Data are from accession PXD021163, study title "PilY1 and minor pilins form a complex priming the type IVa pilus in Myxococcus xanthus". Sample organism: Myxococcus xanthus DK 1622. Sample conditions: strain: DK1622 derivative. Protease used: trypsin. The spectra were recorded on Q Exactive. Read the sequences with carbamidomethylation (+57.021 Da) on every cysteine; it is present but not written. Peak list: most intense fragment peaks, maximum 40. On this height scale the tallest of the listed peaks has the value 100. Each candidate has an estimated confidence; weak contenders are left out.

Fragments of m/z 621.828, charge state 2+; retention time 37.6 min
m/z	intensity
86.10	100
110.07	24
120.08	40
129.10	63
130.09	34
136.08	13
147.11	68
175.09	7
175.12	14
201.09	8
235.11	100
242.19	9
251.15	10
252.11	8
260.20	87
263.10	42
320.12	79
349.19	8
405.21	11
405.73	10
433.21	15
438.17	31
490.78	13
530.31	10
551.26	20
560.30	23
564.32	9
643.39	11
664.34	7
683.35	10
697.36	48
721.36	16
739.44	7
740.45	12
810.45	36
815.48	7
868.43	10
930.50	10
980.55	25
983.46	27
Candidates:
1) DFGLLHNADLK | 99%
Intensity explained: 87%
Backbone bonds with an ion: 9 of 10
Organism: Myxococcus xanthus
Order not shown by the fragments: N7-A8
Fragment matches:
mz,ion
86.10,imm. L/I
110.07,imm. H
120.08,imm. F
129.10,y1-H2O
130.09,y1-NH3
147.11,y1
235.11,a2
242.19,y2-H2O
251.15,LH internal
252.11,HN internal
260.20,y2
263.10,b2
320.12,b3
349.19,y6 2+
405.21,a4
405.73,y7 2+
433.21,b4
438.17,HNAD internal
490.78,y9 2+
560.30,y5
564.32,y10 2+
683.35,b6
697.36,y6
810.45,y7
868.43,b8
980.55,y9
983.46,b9